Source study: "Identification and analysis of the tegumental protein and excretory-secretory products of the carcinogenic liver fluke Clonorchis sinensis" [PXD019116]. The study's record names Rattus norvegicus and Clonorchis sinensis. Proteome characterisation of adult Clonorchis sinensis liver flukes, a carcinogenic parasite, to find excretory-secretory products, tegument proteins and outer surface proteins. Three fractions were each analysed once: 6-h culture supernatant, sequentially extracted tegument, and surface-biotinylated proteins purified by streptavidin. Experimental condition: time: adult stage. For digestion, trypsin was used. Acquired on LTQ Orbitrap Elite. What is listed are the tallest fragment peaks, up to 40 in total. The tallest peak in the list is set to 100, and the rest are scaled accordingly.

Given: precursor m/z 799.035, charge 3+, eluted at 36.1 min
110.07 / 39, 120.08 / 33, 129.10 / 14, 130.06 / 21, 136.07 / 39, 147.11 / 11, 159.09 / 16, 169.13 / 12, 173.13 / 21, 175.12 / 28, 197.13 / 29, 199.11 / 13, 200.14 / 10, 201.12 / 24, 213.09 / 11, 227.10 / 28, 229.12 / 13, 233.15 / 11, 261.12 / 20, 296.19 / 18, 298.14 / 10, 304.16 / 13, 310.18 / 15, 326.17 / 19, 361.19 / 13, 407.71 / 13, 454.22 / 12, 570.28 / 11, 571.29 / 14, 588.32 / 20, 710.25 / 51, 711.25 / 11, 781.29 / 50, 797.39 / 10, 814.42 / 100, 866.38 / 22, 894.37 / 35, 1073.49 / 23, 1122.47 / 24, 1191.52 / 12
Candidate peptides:
* YRDC[Carbamidomethyl]DAILDSLGSDPEVQWR, high, 90%
Mods: carbamidomethylation on C4
Chemical formula: C102H155N29O36S
Theoretical neutral mass: 2394.0910 Da
Explained intensity: 66%
From protein: Uncharacterized protein (CSKR_201538, A0A8T1MSW8)
Location: 17-36
Order not shown by the fragments: Y1-D5, L8-D9, S10-L11, G12-D14, P15-E16, V17-Q18
Explained peaks: 175.12 (y1 +R) | 361.19 (y2 +W) | 588.32 (y4 +VQ) | 814.42 (y6 +PE) | 407.71 (y6^2+) | 1073.49 (y9 +GSD) | 710.25 (b5) | 781.29 (b6 +A) | 894.37 (b7 +I) | 1122.47 (b9 +LD) | 571.29 (y4-17) | 866.38 (a7) | 173.13 (internal-SL-28) | 199.11 (internal-PE-28) | 201.12 (internal-SL) | 213.09 (internal-DP) | 227.10 (internal-PE) | 229.12 (internal-LD) | 326.17 (internal-PEV) | 454.22 (internal-PEVQ) | 136.07 (Imm-Y) | 159.09 (Imm-W)